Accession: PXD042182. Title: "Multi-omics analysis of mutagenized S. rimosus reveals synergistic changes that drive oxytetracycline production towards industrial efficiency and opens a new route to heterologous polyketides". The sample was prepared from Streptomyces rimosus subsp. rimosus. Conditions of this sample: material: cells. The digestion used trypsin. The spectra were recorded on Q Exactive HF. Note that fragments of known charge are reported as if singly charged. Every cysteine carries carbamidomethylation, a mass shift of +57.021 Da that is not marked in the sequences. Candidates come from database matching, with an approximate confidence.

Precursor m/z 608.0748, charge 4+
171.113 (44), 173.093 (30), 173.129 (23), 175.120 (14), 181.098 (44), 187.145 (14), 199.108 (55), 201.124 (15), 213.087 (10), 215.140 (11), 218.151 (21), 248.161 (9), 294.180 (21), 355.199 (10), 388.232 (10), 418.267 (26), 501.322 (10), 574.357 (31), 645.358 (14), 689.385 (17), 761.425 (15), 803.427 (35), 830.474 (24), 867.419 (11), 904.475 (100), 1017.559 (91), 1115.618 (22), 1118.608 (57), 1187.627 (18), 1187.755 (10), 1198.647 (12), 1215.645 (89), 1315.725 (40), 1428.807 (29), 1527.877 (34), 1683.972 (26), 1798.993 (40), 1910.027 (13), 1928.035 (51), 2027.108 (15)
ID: TAETVEDGVVIKDEIGKDELLR
Estimated confidence: confident, 99%
Mods: none
Calculated mass: 2428.2697 Da
Precursor error: +0.2 ppm
Bond coverage: 12 of 21
From protein: Dienelactone hydrolase family protein (SRIMR7_30695, A0ABY3Z904)
Measured neutral mass: 2428.270 Da
Peak identities: 175.120 y1, 645.358 y5, 830.474 y7, 1187.627 y10, 1315.725 y11, 1428.807 y12, 1527.877 y13, 1683.972 y15, 1798.993 y16, 1928.035 y17, 2027.108 y18, 173.093 b2, 1910.027 y17-H2O